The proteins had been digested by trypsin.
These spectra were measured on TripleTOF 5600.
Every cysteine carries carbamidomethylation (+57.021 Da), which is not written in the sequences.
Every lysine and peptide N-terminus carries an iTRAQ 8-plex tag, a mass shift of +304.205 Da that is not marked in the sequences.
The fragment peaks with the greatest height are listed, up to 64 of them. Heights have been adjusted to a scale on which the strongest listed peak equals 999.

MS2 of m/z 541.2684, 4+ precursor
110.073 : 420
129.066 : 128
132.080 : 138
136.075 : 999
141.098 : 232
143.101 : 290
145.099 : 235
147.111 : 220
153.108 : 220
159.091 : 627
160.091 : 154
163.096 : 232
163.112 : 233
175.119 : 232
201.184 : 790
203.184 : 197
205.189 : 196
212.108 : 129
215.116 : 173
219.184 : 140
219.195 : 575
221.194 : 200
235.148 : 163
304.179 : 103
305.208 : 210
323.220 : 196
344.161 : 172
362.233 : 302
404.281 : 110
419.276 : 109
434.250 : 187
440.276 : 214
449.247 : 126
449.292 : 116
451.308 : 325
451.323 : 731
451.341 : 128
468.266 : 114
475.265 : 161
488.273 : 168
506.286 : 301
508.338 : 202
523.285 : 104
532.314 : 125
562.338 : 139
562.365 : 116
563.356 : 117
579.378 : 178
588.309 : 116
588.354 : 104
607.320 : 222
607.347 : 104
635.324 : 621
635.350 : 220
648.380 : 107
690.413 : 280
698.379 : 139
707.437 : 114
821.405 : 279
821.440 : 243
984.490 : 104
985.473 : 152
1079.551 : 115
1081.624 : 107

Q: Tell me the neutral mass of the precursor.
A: 2161.044 Da, calculated as (m/z − 1.00728) × 4.

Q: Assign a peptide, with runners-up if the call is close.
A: GSGEWYVDEQQQK (confident)

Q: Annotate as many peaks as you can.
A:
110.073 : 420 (n/a)
129.066 : 128 (n/a)
132.080 : 138 (n/a)
136.075 : 999 (imm Y)
141.098 : 232 (n/a)
143.101 : 290 (n/a)
145.099 : 235 (n/a)
147.111 : 220 (n/a)
153.108 : 220 (n/a)
159.091 : 627 (imm W)
160.091 : 154 (n/a)
163.096 : 232 (n/a)
163.112 : 233 (n/a)
175.119 : 232 (n/a)
201.184 : 790 (n/a)
203.184 : 197 (n/a)
205.189 : 196 (n/a)
212.108 : 129 (n/a)
215.116 : 173 (n/a)
219.184 : 140 (n/a)
219.195 : 575 (n/a)
221.194 : 200 (n/a)
235.148 : 163 (n/a)
304.179 : 103 (n/a)
305.208 : 210 (n/a)
323.220 : 196 (n/a)
344.161 : 172 (n/a)
362.233 : 302 (b1)
404.281 : 110 (n/a)
419.276 : 109 (n/a)
434.250 : 187 (n/a)
440.276 : 214 (n/a)
449.247 : 126 (n/a)
449.292 : 116 (n/a)
451.308 : 325 (n/a)
451.323 : 731 (y1)
451.341 : 128 (n/a)
468.266 : 114 (n/a)
475.265 : 161 (n/a)
488.273 : 168 (b3-H2O)
506.286 : 301 (b3)
508.338 : 202 (n/a)
523.285 : 104 (n/a)
532.314 : 125 (n/a)
562.338 : 139 (n/a)
562.365 : 116 (n/a)
563.356 : 117 (n/a)
579.378 : 178 (y2)
588.309 : 116 (n/a)
588.354 : 104 (n/a)
607.320 : 222 (n/a)
607.347 : 104 (n/a)
635.324 : 621 (b4)
635.350 : 220 (n/a)
648.380 : 107 (n/a)
690.413 : 280 (y3-NH3)
698.379 : 139 (n/a)
707.437 : 114 (y3)
821.405 : 279 (b5)
821.440 : 243 (n/a)
984.490 : 104 (b6)
985.473 : 152 (n/a)
1079.551 : 115 (y6)
1081.624 : 107 (n/a)

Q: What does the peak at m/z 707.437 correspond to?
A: At m/z 707.437 the ion is y3, which denotes the last 3 residues (QQK), charge 1+.